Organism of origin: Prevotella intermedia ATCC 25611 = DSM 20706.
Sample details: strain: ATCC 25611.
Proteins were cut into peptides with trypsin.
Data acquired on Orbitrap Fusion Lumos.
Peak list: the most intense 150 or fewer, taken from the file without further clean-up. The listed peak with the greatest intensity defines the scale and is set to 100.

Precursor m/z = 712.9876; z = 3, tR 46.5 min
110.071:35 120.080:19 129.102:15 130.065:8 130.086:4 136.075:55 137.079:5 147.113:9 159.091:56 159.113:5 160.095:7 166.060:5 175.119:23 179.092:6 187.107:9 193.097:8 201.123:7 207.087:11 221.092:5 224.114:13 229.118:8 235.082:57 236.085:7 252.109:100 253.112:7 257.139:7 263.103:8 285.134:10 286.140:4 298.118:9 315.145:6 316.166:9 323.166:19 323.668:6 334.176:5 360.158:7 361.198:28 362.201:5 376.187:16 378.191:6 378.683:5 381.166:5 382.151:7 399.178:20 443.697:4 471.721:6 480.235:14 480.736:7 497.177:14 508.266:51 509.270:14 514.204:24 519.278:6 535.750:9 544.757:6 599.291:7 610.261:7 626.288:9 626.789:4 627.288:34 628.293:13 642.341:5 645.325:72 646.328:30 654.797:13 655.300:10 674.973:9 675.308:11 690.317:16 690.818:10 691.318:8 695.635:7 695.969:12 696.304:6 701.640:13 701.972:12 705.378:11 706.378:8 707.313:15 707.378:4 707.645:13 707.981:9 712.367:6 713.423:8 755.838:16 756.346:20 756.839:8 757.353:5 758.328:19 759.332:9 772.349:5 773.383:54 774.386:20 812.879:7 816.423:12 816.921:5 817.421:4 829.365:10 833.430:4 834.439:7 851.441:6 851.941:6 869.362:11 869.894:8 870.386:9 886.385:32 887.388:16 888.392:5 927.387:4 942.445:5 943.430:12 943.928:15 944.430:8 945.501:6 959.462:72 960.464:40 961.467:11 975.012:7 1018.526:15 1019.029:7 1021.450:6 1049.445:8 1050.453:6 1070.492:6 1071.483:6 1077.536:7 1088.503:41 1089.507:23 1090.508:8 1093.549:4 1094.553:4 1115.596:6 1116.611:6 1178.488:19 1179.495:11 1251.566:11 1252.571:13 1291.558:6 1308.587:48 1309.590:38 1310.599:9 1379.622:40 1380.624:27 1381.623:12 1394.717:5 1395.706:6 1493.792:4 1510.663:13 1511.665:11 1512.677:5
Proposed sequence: NHFDIMAGYEWQHFWR (99%)
Chemical formula: C101H129N27O24S; Calculated monoisotopic mass: 2135.9424 Da; Bond coverage: 15 of 15; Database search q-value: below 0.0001; Measured neutral mass: 2135.941 Da; Stretches of unproven order: none
Assigned peaks:
y1: 175.119
y2: 361.198
y3: 508.266
y4: 645.325
y4++: 323.166
y5: 773.383
y6: 959.462
y6++: 480.235
y7: 1088.503
y7++: 544.757
y8: 1251.566
y8++: 626.288
y9: 1308.587
y9++: 654.797
y10: 1379.622
y10++: 690.317
y11: 1510.663
y11++: 755.838
y13++: 869.894
y14++: 943.430
y15+++: 674.973
b2: 252.109
b3: 399.178
b4: 514.204
b5: 627.288
b6: 758.328
b7: 829.365
b8: 886.385
b8++: 443.697
b9: 1049.445
b10: 1178.488
y5-NH3++: 378.683
y6-NH3: 942.445
y6-NH3++: 471.721
y7-H2O: 1070.492
y7-H2O++: 535.750
y9-NH3: 1291.558
b2-NH3: 235.082
b3-H2O: 381.166
b3-NH3: 382.151
b4-NH3: 497.177
b5-NH3: 610.261
b8-NH3: 869.362
a2: 224.114
a5: 599.291
a9: 1021.450
p-NH3+++: 707.313
internal GY-CO: 193.097
internal DI-CO: 201.123
internal GY: 221.092
internal DI: 229.118
internal HF-CO: 257.139
internal FD: 263.103
internal HF: 285.134
internal WQ: 315.145
internal DIM: 360.158
internal FDI: 376.187
H immonium: 110.071
F immonium: 120.080
Y immonium: 136.075
W immonium: 159.091
Y immonium isotope: 137.079
W immonium isotope: 160.095
b2-NH3 isotope: 236.085
b2 isotope: 253.112
internal HF isotope: 286.140
y4++ isotope: 323.668
y2 isotope: 362.201
y6++ isotope: 480.736
y3 isotope: 509.270
y8++ isotope: 626.789
b5 isotope: 628.293
y4 isotope: 646.328
y9++ isotope: 655.300
y15+++ isotope: 675.308
y10++ isotope: 690.818
y10++ 2nd isotope: 691.318
p-NH3+++ isotope: 707.645
p-NH3+++ 2nd isotope: 707.981
y11++ isotope: 756.346
b6 isotope: 759.332
y5 isotope: 774.386
b8 isotope: 887.388
b8 2nd isotope: 888.392
y14++ isotope: 943.928
y14++ 2nd isotope: 944.430
y6 isotope: 960.464
y6 2nd isotope: 961.467
b9 isotope: 1050.453
y7 isotope: 1089.507
y7 2nd isotope: 1090.508
b10 isotope: 1179.495
y8 isotope: 1252.571
y9 isotope: 1309.590
y9 2nd isotope: 1310.599
y10 isotope: 1380.624
y10 2nd isotope: 1381.623
y11 isotope: 1511.665
y11 2nd isotope: 1512.677
Looks chimeric with: VSFVAHVGFLGWQSVKEDK (3+), giving y1 147.113, b2 187.107, b3 334.176, y4 519.278, y6 705.378, y7 833.430